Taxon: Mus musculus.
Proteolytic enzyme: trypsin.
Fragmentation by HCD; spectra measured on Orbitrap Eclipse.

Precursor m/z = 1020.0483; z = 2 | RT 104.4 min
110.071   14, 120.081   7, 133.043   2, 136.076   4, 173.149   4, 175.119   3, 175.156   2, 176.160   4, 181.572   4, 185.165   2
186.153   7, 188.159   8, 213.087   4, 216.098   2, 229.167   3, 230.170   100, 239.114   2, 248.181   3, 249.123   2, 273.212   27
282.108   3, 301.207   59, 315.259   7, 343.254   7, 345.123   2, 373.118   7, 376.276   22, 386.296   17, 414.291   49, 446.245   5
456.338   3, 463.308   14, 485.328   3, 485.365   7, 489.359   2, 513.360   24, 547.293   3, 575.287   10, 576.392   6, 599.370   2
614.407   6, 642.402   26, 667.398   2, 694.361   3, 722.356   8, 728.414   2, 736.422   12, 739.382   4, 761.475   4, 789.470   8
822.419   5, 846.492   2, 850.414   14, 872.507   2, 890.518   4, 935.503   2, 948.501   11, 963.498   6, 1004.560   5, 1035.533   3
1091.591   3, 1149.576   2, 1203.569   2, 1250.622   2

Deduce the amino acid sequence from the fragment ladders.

Taking the precursor at m/z 1020.0483 with its charge of 2+, we get a neutral mass of 2038.082 Da.

In the y series, reading runs from the C-terminus and begins at water plus a proton (19.018):
y1 376.276: +357.258 = K(+229.16)
y2 463.308: +87.032 = S
y3 576.392: +113.084 = L/I
y4 736.422: +160.030 = C(+57.02)
y6 948.501: +212.079 = a gap consistent with D + P
y7 1035.533: +87.032 = S
y8 1149.576: +114.043 = N
y9 1250.622: +101.046 = T
From the final y ion to the whole peptide (MH+): 788.47 = a gap of unknown composition

Stepping through the b ions from the N-terminus, beginning from a proton (1.007):
b1 301.207: +300.200 = A with the terminal +229.16
b2 414.291: +113.084 = L/I
b3 513.360: +99.069 = V
b4 642.402: +129.042 = E
b5 789.470: +147.068 = F
b6 890.518: +101.048 = T
b7 1004.560: +114.042 = N
b8 1091.591: +87.031 = S

That gives [TMT6plex]-ALVEFTNS[gap 212.079]C[Carbamidomethyl]LSK[TMT6plex]; these steps do not settle the rest. L = Leu or Ile.

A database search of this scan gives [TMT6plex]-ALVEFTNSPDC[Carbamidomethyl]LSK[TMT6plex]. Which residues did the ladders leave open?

PD accounts for the 212.079 gap (calc. 212.080).
Peptide mass: 2038.081 Da (calculated).

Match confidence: very strong, 99%
Labelled peaks: 120.081 is imm(F) | 133.043 is imm(C(cam)) | 213.087 is int(PD) | 216.098 is int(TN) | 230.170 is intact tag | 249.123 is int(FT) | 273.212 is a(1) | 301.207 is b(1) | 373.118 is int(PDC[Carbamidomethyl]) | 376.276 is y(1) | 386.296 is a(2) | 414.291 is b(2) | 463.308 is y(2) | 485.365 is a(3) | 513.360 is b(3) | 575.287 is y(8)++ | 576.392 is y(3) | 614.407 is a(4) | 642.402 is b(4) | 736.422 is y(4) | 761.475 is a(5) | 789.470 is b(5) | 872.507 is b(6)-H2O | 890.518 is b(6) | 948.501 is y(6) | 1004.560 is b(7) | 1035.533 is y(7) | 1091.591 is b(8) | 1149.576 is y(8) | 1250.622 is y(9)